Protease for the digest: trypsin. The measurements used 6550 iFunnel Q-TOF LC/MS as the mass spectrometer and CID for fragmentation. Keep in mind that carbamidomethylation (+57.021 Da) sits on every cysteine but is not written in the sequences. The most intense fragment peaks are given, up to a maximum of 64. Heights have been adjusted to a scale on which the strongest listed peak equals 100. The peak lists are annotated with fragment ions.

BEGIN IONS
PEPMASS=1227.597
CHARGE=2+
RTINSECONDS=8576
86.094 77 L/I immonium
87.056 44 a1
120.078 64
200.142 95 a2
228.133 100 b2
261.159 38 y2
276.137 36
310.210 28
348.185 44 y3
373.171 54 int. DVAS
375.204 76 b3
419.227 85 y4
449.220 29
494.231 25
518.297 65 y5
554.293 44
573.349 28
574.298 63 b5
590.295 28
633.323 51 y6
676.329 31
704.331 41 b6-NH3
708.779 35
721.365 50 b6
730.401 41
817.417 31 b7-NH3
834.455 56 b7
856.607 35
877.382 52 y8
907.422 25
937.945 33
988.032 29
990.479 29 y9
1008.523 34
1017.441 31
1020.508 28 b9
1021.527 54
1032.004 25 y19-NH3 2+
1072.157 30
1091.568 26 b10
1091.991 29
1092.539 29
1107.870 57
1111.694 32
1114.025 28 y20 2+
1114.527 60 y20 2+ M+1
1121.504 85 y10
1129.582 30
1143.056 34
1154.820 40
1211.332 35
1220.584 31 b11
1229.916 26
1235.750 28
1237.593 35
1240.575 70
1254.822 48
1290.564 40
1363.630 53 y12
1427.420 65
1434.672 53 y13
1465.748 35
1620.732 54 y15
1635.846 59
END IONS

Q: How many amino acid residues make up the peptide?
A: It contains 22 residues.

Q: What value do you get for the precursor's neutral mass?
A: (m/z − 1.00728) × 2 = 2453.179 Da.

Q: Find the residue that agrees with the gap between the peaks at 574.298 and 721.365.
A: The match is phenylalanine (F): gap 147.067, residue mass 147.068.

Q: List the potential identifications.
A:
- NIFQAFIDAAEIMLEDDVASNK (prob. 99%)

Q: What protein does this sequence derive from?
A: Methylthioribose-1-phosphate isomerase (L484_027414, W9QSI1, Morus notabilis), residues 126 to 147.

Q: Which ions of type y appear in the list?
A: y2, y3, y4, y5, y6, y8, y9, y10, y12, y13, y15 and y20.

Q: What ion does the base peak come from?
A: Assignment for m/z 228.133: b2, i.e. the first 2 residues (NI), charge 1+.